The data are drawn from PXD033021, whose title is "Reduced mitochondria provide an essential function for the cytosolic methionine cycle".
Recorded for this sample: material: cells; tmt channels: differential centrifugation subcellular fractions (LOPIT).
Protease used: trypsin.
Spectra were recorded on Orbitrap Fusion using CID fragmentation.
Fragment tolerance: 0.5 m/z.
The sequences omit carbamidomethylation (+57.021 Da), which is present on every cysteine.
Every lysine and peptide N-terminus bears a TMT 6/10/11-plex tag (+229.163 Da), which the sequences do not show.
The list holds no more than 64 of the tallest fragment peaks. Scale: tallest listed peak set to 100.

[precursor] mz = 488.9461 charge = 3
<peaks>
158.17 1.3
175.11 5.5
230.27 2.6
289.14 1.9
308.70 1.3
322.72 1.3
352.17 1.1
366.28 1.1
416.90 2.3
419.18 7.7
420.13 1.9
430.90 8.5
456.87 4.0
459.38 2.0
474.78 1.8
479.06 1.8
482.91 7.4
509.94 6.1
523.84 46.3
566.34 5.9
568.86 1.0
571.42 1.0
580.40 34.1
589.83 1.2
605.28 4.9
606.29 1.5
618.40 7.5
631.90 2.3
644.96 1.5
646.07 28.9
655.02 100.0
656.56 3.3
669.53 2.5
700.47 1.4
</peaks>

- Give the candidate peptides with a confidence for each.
  GKSEGEIMR
Reliability: 0.99
Could also be: none in contention

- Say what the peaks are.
  175.11 = y1 +R | 419.18 = y3 +IM | 605.28 = y5 +GE | 430.90 = b4 2+ | 459.38 = b5 2+ +G | 523.84 = b6 2+ +E | 580.40 = b7 2+ +I | 646.07 = b8 2+ +M | 420.13 = y3 iso1 | 606.29 = y5 iso1

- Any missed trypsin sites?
  1 skipped, after K2.

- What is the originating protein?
  Glutamate dehydrogenase (PAPYR_7442, A0ABQ8UCY7), residues 135 to 143.

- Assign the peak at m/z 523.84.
  At m/z 523.84: b6 2+, corresponding to the first 6 residues (GKSEGE), charge 2+.

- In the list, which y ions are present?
  y1, y3 and y5.